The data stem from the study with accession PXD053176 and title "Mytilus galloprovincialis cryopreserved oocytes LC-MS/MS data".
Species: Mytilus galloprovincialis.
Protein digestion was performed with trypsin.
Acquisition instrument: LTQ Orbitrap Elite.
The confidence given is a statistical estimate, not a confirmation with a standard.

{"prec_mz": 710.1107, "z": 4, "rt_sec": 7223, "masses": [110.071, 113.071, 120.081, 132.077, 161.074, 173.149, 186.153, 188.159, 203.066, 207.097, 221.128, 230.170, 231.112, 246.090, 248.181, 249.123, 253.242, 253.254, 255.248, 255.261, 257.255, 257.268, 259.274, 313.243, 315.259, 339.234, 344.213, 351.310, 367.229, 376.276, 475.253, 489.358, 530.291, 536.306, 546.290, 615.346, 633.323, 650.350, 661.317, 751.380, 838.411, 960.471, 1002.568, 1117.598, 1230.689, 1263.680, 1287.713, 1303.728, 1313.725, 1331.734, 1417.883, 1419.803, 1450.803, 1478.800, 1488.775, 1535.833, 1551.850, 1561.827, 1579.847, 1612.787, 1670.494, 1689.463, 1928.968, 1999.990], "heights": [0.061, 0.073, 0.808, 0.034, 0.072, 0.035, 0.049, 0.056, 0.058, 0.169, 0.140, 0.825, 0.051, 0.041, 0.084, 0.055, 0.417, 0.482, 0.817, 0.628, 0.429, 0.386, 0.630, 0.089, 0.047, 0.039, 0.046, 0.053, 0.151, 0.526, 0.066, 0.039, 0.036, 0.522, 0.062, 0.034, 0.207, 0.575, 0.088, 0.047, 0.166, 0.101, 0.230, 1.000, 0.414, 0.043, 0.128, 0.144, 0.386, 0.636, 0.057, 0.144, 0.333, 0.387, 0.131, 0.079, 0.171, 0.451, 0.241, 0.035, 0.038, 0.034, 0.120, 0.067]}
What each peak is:
H immonium 110.07
F immonium 120.08
internal SD 203.07
internal TF-CO 221.13
whole tag 230.17
internal TF-H2O 231.11
internal MN 246.09
internal TF 249.12
a1 339.23
b1 367.23
y1 376.28
b2 530.29
y2 536.31
y3-NH3 633.32
y3 650.35
internal YK[TMT6plex]DD 751.38
y5 838.41
b4 1002.57
b5 1117.60
b6 1230.69
b7-H2O 1313.73
b7 1331.73
a8 1450.80
b8 1478.80
a9 1551.85
b9-H2O 1561.83
b9 1579.85
b12 1928.97
Peptide: [TMT6plex]-HYK[TMT6plex]DDLTFTFSDAGMNC[Carbamidomethyl]K[TMT6plex]
Chance of being right: 99%
Modifications: a TMT 6/10/11-plex tag on the N-terminus, a TMT 6/10/11-plex tag on K3, carbamidomethylation on C17 and a TMT 6/10/11-plex tag on K18 | Error: +0.1 ppm | Share of listed intensity explained: 60% | Cleavages seen: 13 of 17 | From protein: Uncharacterized protein (MGAL_10B060991, A0A8B6EX90) | Protein positions: 88-105 | Species: Mytilus galloprovincialis | Precursor neutral mass: 2836.414 Da | Residues whose order the peaks leave open: K3-D4, F10-D12, G14-M15